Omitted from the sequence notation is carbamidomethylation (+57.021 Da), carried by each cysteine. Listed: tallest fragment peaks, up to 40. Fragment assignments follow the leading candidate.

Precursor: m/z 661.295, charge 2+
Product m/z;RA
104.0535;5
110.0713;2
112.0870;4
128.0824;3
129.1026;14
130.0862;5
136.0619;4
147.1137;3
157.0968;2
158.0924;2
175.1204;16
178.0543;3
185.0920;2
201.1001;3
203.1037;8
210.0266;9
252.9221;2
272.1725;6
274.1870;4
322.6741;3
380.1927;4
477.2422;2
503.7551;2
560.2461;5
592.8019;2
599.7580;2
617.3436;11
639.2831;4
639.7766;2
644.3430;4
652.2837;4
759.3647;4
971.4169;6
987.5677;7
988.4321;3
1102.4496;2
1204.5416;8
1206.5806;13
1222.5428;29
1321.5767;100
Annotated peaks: y(1) +R at 175.1204 | y(2) +P at 272.1725 | y(5) +ESR at 644.3430 | y(6) +D at 759.3647 | y(6)^2 at 380.1927 | y(9) +GGD at 988.4321 | y(10)^2 +M at 560.2461 | b(2) +TT at 203.1037 | y(1)-17 at 158.0924 | y(9)-17 at 971.4169 | y(10)-17 at 1102.4496 | b(2)-18 at 185.0920 | p-18^2 at 652.2837 | p at 1321.5767 | immonium M at 104.0535 | immonium R-17 at 112.0870
Candidates:
1. TTMGGDDESRPR (secure, 99%)
PTMs: none
Chemical formula: C50H84N18O22S
Calculated monoisotopic mass: 1320.5728 Da
Intensity explained: 56%
Bond coverage: 6 of 11
Protein: Ribosome biogenesis protein BMS1 (BMS1, Q08965)
Protein's organism: Saccharomyces cerevisiae
Observed mass: 1320.575 Da
Stretches of unproven order: G4-D6, E8-R10

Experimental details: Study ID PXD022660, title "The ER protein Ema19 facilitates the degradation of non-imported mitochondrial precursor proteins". The study covers Chlamydomonas reinhardtii and Saccharomyces cerevisiae. Experimental condition: material: cell lysate; medium: full medium with 2% glucose; extract: GFP-Trap co-immunoprecipitation, on-bead tryptic digest. For digestion, trypsin was used. Instrument | Q Exactive HF. The peak lists were processed by MaxQuant, which moves fragments of known charge to their 1+ m/z.